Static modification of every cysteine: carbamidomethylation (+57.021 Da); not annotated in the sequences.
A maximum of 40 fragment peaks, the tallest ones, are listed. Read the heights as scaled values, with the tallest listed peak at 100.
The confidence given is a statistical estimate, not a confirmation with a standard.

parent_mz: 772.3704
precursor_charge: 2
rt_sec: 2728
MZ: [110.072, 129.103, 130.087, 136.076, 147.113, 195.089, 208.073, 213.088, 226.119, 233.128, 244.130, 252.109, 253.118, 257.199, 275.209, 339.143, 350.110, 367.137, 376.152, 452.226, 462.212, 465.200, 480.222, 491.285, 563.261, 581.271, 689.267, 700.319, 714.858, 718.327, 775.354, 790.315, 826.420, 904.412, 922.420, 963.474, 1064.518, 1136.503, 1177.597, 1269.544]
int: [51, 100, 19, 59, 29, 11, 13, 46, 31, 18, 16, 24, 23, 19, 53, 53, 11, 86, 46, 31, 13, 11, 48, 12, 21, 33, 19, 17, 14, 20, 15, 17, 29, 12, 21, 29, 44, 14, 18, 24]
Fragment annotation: 147.113 [y1+] | 275.209 [y2+] | 491.285 [y4+] | 826.420 [y7+] | 963.474 [y8+] | 1064.518 [y9+] | 1177.597 [y10+] | 714.858 [y13++] | 367.137 [b4+] | 480.222 [b5+] | 581.271 [b6+] | 718.327 [b7+] | 775.354 [b8+] | 922.420 [b9+] | 1269.544 [b12+] | 129.103 [y1-H2O+] | 130.087 [y1-NH3+] | 257.199 [y2-H2O+] | 462.212 [b5-H2O+] | 563.261 [b6-H2O+] | 700.319 [b7-H2O+] | 904.412 [b9-H2O+] | 1136.503 [b11-H2O+] | 339.143 [a4+] | 452.226 [a5+] | 195.089 [int. GH] | 244.130 [int. DK] | 252.109 [int. GGH] | 110.072 [imm. H]
Interpretation: DGGHLTHGFMTDKK - 99%
Modified residues: none; Elemental formula: C66H102N20O21S; Precursor error: +0.9 ppm; Bond coverage: 10 of 13; From protein: Serine hydroxymethyltransferase, cytosolic (SHMT1, P34896); Precursor neutral mass: 1542.726 Da; Residues the ladder does not order: G2-H4, T11-D12

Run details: Taxonomy: Homo sapiens. Fragmentation method: HCD.